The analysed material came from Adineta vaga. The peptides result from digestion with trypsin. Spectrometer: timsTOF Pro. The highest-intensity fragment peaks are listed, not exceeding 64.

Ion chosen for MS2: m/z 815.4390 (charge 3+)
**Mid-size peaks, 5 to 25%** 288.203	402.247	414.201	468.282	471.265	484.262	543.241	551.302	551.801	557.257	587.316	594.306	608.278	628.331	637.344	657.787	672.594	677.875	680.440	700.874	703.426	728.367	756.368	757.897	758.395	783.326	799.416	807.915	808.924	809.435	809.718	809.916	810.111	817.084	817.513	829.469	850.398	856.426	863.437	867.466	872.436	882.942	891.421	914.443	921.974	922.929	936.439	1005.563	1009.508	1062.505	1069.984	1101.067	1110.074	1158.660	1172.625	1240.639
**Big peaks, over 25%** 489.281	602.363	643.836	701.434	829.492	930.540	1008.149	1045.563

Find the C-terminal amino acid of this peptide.
R, arginine.

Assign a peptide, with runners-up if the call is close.
VKPIELYEEANLDTQVLSNIR
Posterior probability: 99%

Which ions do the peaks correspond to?
602.363 (y5), 701.434 (y6), 489.281 (y4), 1045.563 (y9), 829.492 (y7), 643.836 (b11++), 930.540 (y8), 758.395 (b13++ isotope), 757.897 (b13++), 809.435 (precursor-H2O+++), 799.416 (b14-H2O++), 921.974 (b16++), 402.247 (y3), 728.367 (y13-NH3++), 863.437 (b15-H2O++), 1158.660 (y10), 872.436 (b15++), 551.302 (b9++), 414.201 (internal ANLD), 882.942 (y15++), 468.282 (internal KPIE), 288.203 (y2), 628.331 (y11-NH3++), 471.265 (y4-H2O), 680.440 (b6), 1172.625 (b10)

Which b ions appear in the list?
b6, b9, b10, b11, b13, b15 and b16.

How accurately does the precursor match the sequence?
Calculated m/z 815.4392 implies an error of -0.3 ppm.

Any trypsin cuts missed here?
It has none.